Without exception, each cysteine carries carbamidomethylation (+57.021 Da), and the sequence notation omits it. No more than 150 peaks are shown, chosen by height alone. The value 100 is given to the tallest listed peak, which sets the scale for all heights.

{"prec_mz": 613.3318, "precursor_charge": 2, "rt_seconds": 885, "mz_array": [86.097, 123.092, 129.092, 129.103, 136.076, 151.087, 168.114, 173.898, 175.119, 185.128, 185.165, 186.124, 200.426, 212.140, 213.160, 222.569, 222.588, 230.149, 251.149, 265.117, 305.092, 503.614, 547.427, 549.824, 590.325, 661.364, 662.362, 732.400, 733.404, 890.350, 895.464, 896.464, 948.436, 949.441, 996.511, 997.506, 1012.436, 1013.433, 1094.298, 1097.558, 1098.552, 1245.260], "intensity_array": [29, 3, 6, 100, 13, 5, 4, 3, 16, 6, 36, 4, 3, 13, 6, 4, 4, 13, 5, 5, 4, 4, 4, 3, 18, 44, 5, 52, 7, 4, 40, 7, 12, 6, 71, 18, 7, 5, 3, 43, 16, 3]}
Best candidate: KTTYAASSQIR, 0.99
PTMs: none
Molecular formula: C52H88N16O18
Precursor error: +2.3 ppm
Intensity explained: 63%
Bond coverage: 7 of 10
Annotation: 86.097 Imm-L/I, 136.076 Imm-Y, 175.119 y1, 212.140 b2-H2O, 230.149 b2, 265.117 TY internal, 590.325 y5, 661.364 y6, 662.362 y6 13C, 732.400 y7, 733.404 y7 13C, 895.464 y8, 896.464 y8 13C, 996.511 y9, 997.506 y9 13C, 1097.558 y10, 1098.552 y10 13C

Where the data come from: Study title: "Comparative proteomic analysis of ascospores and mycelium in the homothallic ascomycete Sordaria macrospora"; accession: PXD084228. The sample analysed here came from Sordaria macrospora. The study compares the proteomes of wild-type Sordaria macrospora sexual spores (ascospores) and vegetative mycelium to understand spore stress resistance. Three biological replicates per stage were analysed by label-free quantitative LC-MS after gel fractionation of each sample. Sample details: genotype: wild type; medium: SWG medium. The proteins underwent trypsin digestion. Measured on Q Exactive HF (HCD).